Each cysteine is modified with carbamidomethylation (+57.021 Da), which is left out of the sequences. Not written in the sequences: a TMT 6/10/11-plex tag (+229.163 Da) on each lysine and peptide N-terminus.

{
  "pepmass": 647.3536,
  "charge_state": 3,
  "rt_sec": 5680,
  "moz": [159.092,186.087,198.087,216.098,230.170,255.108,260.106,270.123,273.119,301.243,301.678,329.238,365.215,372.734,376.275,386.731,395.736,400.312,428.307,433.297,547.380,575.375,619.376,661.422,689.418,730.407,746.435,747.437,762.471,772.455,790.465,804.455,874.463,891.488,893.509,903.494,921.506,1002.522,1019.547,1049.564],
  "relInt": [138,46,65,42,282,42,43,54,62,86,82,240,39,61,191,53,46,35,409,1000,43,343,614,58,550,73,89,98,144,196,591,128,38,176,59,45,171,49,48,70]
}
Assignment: VVFNTMQSGQWGK
Chance of being right: 99%
Mods: only the fixed ones
Error: -0.1 ppm
Bonds covered: 12 of 12
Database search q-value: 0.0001
Species: Mus musculus
Order taken from the database: none
Annotated peaks: 159.092 imm(W) | 186.087 internal-GQ | 198.087 internal-NT-H2O | 216.098 internal-NT | 230.170 tag ion | 255.108 internal-QSG-H2O | 260.106 internal-MQ | 273.119 internal-QSG | 301.243 a1 | 301.678 y3-NH3^2+ | 329.238 b1 | 376.275 y1 | 400.312 a2 | 428.307 b2 | 433.297 y2 | 547.380 a3 | 575.375 b3 | 619.376 y3 | 661.422 a4 | 689.418 b4 | 730.407 y4-NH3 | 747.437 y4 | 762.471 a5 | 772.455 b5-H2O | 790.465 b5 | 804.455 y5 | 874.463 y6-NH3 | 891.488 y6 | 893.509 a6 | 903.494 b6-H2O | 921.506 b6 | 1002.522 y7-NH3 | 1019.547 y7 | 1049.564 b7

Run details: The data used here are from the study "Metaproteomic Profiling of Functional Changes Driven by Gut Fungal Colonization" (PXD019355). Organism(s): Mus musculus. Recorded for this sample: material: jejunal tissue. The proteins had been digested by trypsin. MS instrument: Orbitrap Fusion Lumos | fragmentation: HCD.